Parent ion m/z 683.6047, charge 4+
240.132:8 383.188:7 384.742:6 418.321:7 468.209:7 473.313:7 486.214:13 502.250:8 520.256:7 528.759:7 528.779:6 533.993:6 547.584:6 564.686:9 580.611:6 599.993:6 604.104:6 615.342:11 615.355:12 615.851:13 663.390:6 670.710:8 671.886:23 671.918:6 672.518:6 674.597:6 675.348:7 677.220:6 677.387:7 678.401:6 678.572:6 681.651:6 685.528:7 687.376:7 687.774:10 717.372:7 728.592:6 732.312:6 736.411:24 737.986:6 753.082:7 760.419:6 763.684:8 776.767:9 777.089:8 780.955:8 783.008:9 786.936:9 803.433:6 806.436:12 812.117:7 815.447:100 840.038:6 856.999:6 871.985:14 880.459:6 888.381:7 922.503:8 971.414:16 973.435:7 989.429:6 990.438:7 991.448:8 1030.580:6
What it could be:
1) EKWNTDNTLGTEITVEDQLARGLK, 0.90
Modifications: none; Matched intensity: 44%; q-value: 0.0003; Organism: Mus musculus; Measured neutral mass: 2730.390 Da; Stretches of unproven order: E1-N7, T14-A20, R21-K24
Ions assigned:
b2-H2O	240.132
y7-NH3++	384.742
y4	473.313
b8-H2O++	486.214
y11++	615.342
y12++	671.886
y13++	736.411
y14++	786.936
y15-H2O++	806.436
y15++	815.447
y16++	871.985
b7	888.381
y17++	922.503
b8-H2O	971.414
b8	989.429

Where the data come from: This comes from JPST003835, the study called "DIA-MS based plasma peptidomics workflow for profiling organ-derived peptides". This one is from Mus musculus. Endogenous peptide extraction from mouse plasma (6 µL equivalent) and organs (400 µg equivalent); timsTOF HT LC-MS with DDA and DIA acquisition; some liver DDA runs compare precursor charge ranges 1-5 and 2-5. The peptides went into the measurement without being digested by a protease. Tandem mass spectra were obtained on timsTOF HT.